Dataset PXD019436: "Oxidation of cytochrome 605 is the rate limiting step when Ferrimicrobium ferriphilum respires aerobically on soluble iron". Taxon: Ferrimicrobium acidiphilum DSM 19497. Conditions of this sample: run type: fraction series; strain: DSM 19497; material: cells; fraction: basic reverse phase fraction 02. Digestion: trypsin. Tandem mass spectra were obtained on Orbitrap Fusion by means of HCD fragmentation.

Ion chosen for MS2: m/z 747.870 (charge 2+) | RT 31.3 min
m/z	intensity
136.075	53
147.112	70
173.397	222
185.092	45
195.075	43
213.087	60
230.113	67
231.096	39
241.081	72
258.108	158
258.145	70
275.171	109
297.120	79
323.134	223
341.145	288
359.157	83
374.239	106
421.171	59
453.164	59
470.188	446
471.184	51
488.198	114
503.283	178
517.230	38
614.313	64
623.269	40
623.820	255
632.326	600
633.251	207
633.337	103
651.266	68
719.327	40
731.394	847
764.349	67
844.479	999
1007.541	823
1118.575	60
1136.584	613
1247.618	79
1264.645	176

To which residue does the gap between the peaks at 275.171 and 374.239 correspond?
The separation is 99.068, consistent with valine (V) at residue mass 99.068.

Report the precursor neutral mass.
Take the m/z, subtract 1.00728, multiply what remains by 2, and you get 1493.725 Da.

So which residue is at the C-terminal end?
It is lysine (K).

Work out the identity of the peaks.
147.112 y1 +K, 275.171 y2 +Q, 374.239 y3 +V, 503.283 y4 +E, 632.326 y5 +E, 731.394 y6 +V, 844.479 y7 +L, 1007.541 y8 +Y, 1136.584 y9 +Q(deam), 1264.645 y10 +Q, 231.096 b2 +ET, 359.157 b3 +Q, 488.198 b4 +Q(deam), 651.266 b5 +Y, 764.349 b6 +L, 258.145 y2-NH3, 614.313 y5-H2O, 1118.575 y9-H2O, 1247.618 y10-NH3, 623.820 y10-H2O++, 213.087 b2-H2O, 341.145 b3-H2O, 470.188 b4-H2O, 633.251 b5-H2O, 623.269 a5, 230.113 TQ internal, 258.108 QQ(deam) internal, 421.171 QQ(deam)Y internal, 136.075 imm. Y

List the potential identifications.
ETQQ(deam)YLVEEVQK - confident

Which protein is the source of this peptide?
DNA-directed RNA polymerase subunit beta' (rpoC, A0A0D8FX28), residues 1110 to 1121.

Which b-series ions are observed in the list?
b2, b3, b4, b5 and b6.

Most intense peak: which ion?
What appears at m/z 844.479 is y7, namely the last 7 residues (LVEEVQK), charge 1+.

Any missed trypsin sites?
Zero missed sites.